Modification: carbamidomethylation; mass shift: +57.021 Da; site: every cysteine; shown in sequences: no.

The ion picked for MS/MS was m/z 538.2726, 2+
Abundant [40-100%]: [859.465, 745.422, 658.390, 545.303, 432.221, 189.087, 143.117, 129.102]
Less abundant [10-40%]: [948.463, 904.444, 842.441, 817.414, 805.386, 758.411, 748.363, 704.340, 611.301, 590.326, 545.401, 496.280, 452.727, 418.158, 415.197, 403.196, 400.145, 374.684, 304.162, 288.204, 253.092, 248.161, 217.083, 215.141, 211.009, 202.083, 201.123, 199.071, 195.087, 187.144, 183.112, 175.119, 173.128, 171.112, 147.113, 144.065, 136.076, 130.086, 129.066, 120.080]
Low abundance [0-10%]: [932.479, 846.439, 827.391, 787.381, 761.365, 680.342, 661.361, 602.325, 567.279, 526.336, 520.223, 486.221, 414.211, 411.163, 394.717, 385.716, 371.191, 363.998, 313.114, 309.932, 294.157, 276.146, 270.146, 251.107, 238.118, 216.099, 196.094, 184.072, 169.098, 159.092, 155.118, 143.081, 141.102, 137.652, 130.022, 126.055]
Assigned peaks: [(175.119, "y1 +R"), (304.162, "y2 +E"), (432.221, "y3 +Q"), (545.303, "y4 +I"), (658.390, "y5 +I"), (745.422, "y6 +S"), (859.465, "y7 +N"), (217.083, "b2 +DT"), (418.158, "b4 +NS"), (414.211, "y3-H2O"), (415.197, "y3-NH3"), (842.441, "y7-NH3"), (199.071, "b2-H2O"), (313.114, "b3-H2O"), (400.145, "b4-H2O"), (189.087, "a2"), (371.191, "internal IQE")]
Rank 1: DTNSIIQER
Assignment confidence: 99%
Modifications: none | Elemental formula: C43H74N14O18 | Calculated mass: 1074.5306 Da | Mass error: +0.1 ppm | Share of listed intensity explained: 35% | Cleavages seen: 7 of 8

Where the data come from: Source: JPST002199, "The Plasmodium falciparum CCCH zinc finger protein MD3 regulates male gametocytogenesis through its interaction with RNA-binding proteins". The sample: organism: Plasmodium falciparum. Digestion was done with trypsin. The fragmentation method was HCD.